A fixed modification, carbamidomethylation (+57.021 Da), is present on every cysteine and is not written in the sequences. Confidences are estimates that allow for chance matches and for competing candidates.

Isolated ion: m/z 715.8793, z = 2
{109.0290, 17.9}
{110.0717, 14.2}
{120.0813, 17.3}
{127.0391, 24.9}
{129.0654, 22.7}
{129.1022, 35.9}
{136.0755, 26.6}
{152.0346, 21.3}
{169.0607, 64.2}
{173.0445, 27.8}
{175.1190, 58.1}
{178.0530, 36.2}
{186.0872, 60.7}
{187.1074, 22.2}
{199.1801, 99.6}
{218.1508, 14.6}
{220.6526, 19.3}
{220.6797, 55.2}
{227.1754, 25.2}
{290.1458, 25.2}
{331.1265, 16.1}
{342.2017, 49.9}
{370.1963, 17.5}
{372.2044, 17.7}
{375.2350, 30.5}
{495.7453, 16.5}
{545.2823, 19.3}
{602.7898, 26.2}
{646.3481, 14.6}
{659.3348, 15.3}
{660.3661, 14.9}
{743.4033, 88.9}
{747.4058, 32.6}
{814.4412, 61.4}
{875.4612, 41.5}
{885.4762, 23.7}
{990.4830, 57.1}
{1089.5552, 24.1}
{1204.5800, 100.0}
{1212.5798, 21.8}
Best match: IIDVDQSLKEDR [secure]
Error: +1.9 ppm
Share of listed intensity explained: 45%
Cleavages seen: 9 of 11
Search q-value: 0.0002
Protein: Protein transport protein SEC61 subunit alpha (PF3D7_1346100, Q8IDN6)
Protein positions: 98-109
Precursor neutral mass: 1429.744 Da
Stretches of unproven order: L8-E10
Ion assignments: 1204.5800 [y10], 199.1801 [a2], 175.1190 [y1], 990.4830 [y8], 342.2017 [b3], 875.4612 [y7], 747.4058 [y6], 602.7898 [y10++], 227.1754 [b2], 290.1458 [y2], 1089.5552 [y9], 545.2823 [y9++], 495.7453 [y8++], 331.1265 [internal DQS], 659.3348 [y11++], 660.3661 [y5]

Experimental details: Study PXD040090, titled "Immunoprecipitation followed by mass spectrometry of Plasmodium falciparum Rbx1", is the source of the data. Biological source: Plasmodium falciparum 3D7. Recorded for this sample: treatment: Myc-Trap immunoprecipitation; extract: anti-Myc immunoprecipitate eluate. The peptides result from digestion with trypsin. Instrument: Q Exactive HF (fragmentation by HCD).